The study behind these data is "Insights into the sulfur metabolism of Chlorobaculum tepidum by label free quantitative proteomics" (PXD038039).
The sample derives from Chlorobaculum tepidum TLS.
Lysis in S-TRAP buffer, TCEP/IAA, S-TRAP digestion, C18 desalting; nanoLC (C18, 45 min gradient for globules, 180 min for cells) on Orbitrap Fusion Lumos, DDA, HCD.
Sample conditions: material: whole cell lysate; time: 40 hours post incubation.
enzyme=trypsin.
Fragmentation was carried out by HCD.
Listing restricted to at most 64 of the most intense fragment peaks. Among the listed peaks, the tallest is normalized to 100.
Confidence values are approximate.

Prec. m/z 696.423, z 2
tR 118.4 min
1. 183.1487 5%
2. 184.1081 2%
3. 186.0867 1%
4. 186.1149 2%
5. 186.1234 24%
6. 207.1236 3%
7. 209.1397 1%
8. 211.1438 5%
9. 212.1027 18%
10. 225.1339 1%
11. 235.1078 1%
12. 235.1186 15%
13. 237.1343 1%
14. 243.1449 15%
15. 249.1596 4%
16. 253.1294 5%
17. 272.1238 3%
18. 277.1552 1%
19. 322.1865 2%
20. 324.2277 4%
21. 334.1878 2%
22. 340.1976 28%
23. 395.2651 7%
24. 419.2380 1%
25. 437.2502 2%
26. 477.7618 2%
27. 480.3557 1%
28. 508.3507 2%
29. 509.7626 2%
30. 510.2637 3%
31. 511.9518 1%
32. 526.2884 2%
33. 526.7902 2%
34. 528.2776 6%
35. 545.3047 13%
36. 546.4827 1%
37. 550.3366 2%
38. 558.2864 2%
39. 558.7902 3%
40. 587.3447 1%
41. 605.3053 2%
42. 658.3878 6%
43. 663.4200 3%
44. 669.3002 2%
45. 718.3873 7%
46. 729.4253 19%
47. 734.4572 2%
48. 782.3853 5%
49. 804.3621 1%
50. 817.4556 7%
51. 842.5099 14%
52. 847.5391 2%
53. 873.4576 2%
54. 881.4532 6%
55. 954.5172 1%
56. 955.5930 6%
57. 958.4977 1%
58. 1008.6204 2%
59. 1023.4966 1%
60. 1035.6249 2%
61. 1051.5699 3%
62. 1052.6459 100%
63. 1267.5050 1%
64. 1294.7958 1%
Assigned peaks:
internal PI-CO: 183.1487
a3: 184.1081
internal GK: 186.1234
internal PI: 211.1438
b3: 212.1027
internal GGK: 243.1449
b4-H2O: 322.1865
internal PII: 324.2277
b4: 340.1976
internal PIIA: 395.2651
b5-H2O: 419.2380
b5: 437.2502
internal PIIAL: 508.3507
y5-NH3: 528.2776
y5: 545.3047
b6: 550.3366
y6: 658.3878
b7: 663.4200
y7: 729.4253
b8: 734.4572
y8: 842.5099
b9: 847.5391
y9: 955.5930
y10-NH3: 1035.6249
y10: 1052.6459
First choice: PGGKPIIALPATTR
Certainty: 99%
Close rivals: none found
Matched intensity: 73%
Cleavages seen: 7 of 13
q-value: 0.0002
Termini: one end was not made by the enzyme